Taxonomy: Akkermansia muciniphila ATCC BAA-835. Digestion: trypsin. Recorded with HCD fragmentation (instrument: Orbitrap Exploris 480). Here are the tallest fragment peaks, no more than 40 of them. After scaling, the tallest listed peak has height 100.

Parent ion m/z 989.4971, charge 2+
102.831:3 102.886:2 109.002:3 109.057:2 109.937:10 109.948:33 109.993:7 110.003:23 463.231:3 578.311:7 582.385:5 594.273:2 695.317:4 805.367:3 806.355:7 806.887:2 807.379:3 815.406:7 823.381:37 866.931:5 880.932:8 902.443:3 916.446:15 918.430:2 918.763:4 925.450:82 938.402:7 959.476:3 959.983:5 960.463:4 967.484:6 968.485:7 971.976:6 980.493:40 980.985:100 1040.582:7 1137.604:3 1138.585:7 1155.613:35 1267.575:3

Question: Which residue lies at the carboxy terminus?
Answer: Lysine, written K.

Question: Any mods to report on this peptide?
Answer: Nope.

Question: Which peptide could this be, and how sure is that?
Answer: RLGVRESLEDQTMNMAK [99%]

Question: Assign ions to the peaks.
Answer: 463.231 (y4), 578.311 (b10 2+), 582.385 (b5), 594.273 (y5), 695.317 (y6), 805.367 (y7-H2O), 806.355 (y7-NH3), 806.887 (b14-NH3 2+), 815.406 (b14 2+), 823.381 (y7), 880.932 (b15 2+), 902.443 (y16-H2O 2+), 916.446 (b16 2+), 938.402 (y8), 980.493 (parent-H2O 2+), 980.985 (parent-NH3 2+), 1040.582 (b9), 1137.604 (b10-H2O), 1138.585 (b10-NH3), 1155.613 (b10), 1267.575 (y11)